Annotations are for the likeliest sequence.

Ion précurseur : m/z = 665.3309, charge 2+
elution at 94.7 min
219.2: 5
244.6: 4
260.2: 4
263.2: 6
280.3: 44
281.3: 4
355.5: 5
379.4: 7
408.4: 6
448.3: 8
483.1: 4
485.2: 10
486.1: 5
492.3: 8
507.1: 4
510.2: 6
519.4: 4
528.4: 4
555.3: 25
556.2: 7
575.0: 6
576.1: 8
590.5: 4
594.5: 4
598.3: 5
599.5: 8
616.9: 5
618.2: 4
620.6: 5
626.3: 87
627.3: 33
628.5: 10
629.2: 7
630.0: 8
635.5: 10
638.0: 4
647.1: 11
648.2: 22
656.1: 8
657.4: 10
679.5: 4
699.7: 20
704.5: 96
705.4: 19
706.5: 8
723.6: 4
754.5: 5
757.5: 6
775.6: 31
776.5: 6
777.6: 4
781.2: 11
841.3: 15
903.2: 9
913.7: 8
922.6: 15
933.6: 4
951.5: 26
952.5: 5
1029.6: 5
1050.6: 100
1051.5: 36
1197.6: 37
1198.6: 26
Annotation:
  280.3 y2
  379.4 y3
  492.3 y4
  704.5 y6
  775.6 y7
  922.6 y8
  1198.6 y10
  408.4 b3
  555.3 b4
  626.3 b5
  951.5 b8
  1050.6 b9
  1197.6 b10
  263.2 y2-NH3
  757.5 y7-H2O
  933.6 b8-H2O
  598.3 a5
  556.2 b4 isotope
  627.3 b5 isotope
  776.5 y7 isotope
  952.5 b8 isotope
  1051.5 b9 isotope
Proposed sequence: MLYFAPDLVFN
Reliability: firm
Modifications: none | Elemental formula: C65H92N12O16S | Calculated mass: 1328.6475 Da | Precursor mass error: -0.2 ppm | Share of listed intensity explained: 66% | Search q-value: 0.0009 | Protein: Androgen receptor (AR, P10275) | Residues: 762-772 | Taxon: Homo sapiens | Termini: one end was not made by the enzyme

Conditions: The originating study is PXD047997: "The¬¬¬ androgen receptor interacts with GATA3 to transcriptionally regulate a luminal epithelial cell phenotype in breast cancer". Sample organism: Homo sapiens. Sample details: material: breast cancer cell line chromatin; extract: chromatin immunoprecipitation (RIME). Digestion protease: trypsin. Instrument and fragmentation method: LTQ Orbitrap Velos, CID. Expect fragment mass errors of up to 0.5 m/z.